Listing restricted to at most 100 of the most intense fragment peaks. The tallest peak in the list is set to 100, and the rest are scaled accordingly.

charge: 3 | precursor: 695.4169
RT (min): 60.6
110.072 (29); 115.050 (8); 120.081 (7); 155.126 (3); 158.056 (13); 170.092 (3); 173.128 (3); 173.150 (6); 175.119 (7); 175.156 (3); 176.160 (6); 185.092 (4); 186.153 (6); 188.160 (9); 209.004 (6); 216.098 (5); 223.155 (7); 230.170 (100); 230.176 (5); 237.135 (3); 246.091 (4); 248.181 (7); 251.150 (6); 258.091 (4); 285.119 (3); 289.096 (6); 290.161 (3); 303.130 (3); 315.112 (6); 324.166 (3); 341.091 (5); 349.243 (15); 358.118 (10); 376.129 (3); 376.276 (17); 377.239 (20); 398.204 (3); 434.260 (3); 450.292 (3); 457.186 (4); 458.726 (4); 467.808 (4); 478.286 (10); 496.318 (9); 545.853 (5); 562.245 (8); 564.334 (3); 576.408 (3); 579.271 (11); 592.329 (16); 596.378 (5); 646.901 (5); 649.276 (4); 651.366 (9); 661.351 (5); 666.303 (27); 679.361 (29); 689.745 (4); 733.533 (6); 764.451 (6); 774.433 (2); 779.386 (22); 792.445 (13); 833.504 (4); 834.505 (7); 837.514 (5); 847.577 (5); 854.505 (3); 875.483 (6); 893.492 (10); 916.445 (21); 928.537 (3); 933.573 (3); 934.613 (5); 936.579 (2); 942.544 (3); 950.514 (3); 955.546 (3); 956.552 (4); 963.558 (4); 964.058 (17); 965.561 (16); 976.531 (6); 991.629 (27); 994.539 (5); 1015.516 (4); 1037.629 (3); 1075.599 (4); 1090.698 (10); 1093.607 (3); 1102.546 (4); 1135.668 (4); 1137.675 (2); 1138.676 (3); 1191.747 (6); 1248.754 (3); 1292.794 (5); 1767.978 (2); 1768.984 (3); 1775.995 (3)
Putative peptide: (tmt)-FTNSLTTVGSNK(tmt)K(tmt) (99%)
Calculated monoisotopic mass: 2083.2246 Da
Precursor error: +2.1 ppm
Explained intensity: 50%
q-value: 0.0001
Protein match: Protein NOXP20 (FAM114A1, Q8IWE2)
Precursor neutral mass: 2083.229 Da
Order not shown by the fragments: none
Fragment assignments:
- whole tag, 230.170
- b4, 679.361
- y5, 991.629
- b1, 377.239
- y1, 376.276
- b3, 592.329
- a1, 349.243
- b5, 792.445
- b6, 893.492
- b2, 478.286
- y6, 1090.698
- a4, 651.366
- y5^2+, 496.318
- immonium F, 120.081
- b7-H2O, 976.531
- y7, 1191.747
- a5, 764.451
- b6-H2O, 875.483
- y2, 733.533
- y8, 1292.794
- b4-H2O, 661.351
- y6^2+, 545.853
- y8^2+, 646.901
- y4, 934.613
- b7, 994.539
- y7^2+, 596.378
- y3, 847.577
- y4^2+, 467.808
- p-NH3^3+, 689.745
- b8-H2O, 1075.599
- a2, 450.292
- internal TNS, 303.130
- y12^2+, 854.505
- b8, 1093.607
- internal TNS-H2O, 285.119
- a3, 564.334
- b5-H2O, 774.433

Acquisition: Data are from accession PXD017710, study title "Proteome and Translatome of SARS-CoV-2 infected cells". The sample is from Homo sapiens. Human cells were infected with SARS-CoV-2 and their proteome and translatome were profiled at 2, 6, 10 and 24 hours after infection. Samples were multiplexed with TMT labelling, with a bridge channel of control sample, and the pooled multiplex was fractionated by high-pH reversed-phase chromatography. Recorded for this sample: run type: fraction series; material: cells; fraction: 8. Protease: trypsin. The instrument in this experiment was Q Exactive HF; ions were fragmented by HCD.